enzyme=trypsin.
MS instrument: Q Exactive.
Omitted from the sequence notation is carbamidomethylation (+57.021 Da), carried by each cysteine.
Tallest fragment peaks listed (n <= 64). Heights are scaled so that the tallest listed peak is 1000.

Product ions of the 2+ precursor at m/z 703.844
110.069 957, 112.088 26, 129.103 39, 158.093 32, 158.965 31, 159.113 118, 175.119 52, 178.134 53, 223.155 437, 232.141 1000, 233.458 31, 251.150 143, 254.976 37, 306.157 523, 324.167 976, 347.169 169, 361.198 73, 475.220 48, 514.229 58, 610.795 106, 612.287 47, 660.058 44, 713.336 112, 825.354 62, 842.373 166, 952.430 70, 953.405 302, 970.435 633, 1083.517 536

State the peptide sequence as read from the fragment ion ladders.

Precursor (2+) at m/z 703.844: neutral mass 1405.673 Da.

y series | from C-terminus | start H2O + H+ (19.018):
y1 175.119: +156.101 = R
y2 232.141: +57.022 = G
y3 347.169: +115.028 = D
y4 475.220: +128.051 = Q
y5 612.287: +137.067 = H
y6 713.336: +101.049 = T
y7 842.373: +129.037 = E
y8 970.435: +128.062 = Q
y9 1083.517: +113.082 = L/I
Last y ion to MH+: 323.16 = an unassigned stretch

Partial sequence: {323.16}LQETHQDGR. Mass does not tell L from I, so L stands for either.

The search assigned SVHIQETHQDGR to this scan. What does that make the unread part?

SVH accounts for the 323.16 gap (calc. 323.159).
Total: 1405.670 Da calculated, 1405.673 Da from the precursor.

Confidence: 99%
Assignments: Imm-H (110.069), Imm-R-NH3 (112.088), y1-NH3 (158.093), a2 (159.113), y1 (175.119), internal-HI-CO (223.155), y2 (232.141), internal-HI (251.150), b3-H2O (306.157), b3 (324.167), y3 (347.169), y4 (475.220), y10^2 (610.795), y5 (612.287), y6 (713.336), y7-NH3 (825.354), y7 (842.373), y8-H2O (952.430), y8-NH3 (953.405), y8 (970.435), y9 (1083.517)